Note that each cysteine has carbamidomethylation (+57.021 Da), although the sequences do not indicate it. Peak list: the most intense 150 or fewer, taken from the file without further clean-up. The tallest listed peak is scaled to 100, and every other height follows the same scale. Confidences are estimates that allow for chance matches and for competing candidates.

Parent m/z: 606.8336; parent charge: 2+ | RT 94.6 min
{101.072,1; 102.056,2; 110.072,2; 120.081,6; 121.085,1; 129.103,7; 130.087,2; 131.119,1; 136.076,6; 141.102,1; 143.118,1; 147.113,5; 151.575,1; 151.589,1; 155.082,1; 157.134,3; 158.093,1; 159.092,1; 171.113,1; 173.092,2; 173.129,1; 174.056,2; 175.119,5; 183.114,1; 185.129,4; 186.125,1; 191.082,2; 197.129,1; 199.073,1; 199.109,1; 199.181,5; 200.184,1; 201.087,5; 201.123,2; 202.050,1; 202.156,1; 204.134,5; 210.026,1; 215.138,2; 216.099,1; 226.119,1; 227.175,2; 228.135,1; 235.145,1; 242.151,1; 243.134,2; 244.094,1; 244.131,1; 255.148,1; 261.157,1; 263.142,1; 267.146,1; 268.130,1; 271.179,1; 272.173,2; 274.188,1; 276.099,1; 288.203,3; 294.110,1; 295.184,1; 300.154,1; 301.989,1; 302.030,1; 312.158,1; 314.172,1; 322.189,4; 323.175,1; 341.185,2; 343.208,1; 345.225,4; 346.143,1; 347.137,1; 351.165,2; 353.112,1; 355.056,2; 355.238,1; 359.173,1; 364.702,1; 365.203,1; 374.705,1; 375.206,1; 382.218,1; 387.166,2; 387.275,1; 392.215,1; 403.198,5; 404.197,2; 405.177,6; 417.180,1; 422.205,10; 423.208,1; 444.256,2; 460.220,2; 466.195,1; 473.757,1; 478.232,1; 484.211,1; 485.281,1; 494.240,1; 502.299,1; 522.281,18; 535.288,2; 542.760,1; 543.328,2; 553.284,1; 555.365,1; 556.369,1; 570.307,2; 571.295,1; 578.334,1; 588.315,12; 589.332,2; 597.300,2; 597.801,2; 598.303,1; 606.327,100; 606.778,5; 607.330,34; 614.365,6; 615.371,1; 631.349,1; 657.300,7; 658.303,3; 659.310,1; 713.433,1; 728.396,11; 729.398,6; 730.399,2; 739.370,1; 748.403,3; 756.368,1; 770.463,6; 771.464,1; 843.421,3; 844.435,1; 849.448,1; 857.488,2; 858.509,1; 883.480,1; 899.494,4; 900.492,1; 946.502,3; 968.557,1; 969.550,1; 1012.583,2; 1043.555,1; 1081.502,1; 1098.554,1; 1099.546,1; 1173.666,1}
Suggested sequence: AELEGVAVTAPR (confidence 0.99)
PTMs: none
Chemical formula: C52H89N15O18
Bonds covered: 10 of 11
Observed mass: 1211.653 Da
Peak identities: 175.119 y1; 272.173 y2; 343.208 y3; 444.256 y4; 543.328 y5; 614.365 y6; 713.433 y7; 770.463 y8; 899.494 y9; 1012.583 y10; 201.087 b2; 314.172 b3; 158.093 y1-17; 255.148 y2-17; 173.092 a2; 102.056 imm E; 615.371 y6 M+1; 771.464 y8 M+1; 900.492 y9 M+1

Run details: Organism: Homo sapiens. Sample conditions: run type: pooled QC; method: Q Exactive HF-X, label-free data-dependent acquisition, unfractionated. The proteins had been digested by trypsin. The fragmentation method was HCD.